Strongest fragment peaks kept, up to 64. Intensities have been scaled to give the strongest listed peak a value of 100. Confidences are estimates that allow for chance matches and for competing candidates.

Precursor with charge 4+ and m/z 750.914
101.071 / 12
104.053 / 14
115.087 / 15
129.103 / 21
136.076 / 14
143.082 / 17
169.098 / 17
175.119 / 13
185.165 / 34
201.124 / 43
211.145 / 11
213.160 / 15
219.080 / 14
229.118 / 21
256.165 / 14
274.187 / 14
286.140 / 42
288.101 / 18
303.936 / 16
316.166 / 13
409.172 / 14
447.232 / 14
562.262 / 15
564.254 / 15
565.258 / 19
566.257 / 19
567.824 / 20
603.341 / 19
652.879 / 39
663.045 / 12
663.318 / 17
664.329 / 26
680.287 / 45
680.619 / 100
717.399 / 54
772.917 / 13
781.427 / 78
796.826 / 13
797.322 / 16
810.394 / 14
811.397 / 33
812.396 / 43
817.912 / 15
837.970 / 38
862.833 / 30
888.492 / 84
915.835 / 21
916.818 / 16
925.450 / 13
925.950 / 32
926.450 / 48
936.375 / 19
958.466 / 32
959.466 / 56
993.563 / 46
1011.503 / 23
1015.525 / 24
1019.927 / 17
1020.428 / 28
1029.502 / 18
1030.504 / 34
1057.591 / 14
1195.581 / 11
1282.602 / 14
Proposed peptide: AALC[Carbamidomethyl]TELKQPLTIQEVAPRPVGPQEVR
Confidence: very high, 99%
Modifications: carbamidomethylation on C4; Molecular formula: C131H222N38O40S; Theoretical neutral mass: 2999.6226 Da; Source protein: Quinone oxidoreductase-like protein 2 (Cryzl2, Q3UNZ8); Organism: Mus musculus
Ion assignments: 175.119 y1 | 274.187 y2 | 567.824 y10 2+ | 603.341 y11 2+ | 652.879 y12 2+ | 717.399 y13 2+ | 781.427 y14 2+ | 837.970 y15 2+ | 888.492 y16 2+ | 993.563 y18 2+ | 1057.591 y19 2+ | 915.835 y24 3+ | 143.082 b2 | 256.165 b3 | 1015.525 b9 | 772.917 y14-NH3 2+ | 115.087 a2 | 101.071 immonium Q

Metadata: Sample organism: Mus musculus. The sample: genotype: wild type; health: healthy. Protease used: trypsin. Fragmentation was carried out by HCD, with Q Exactive HF-X as the instrument.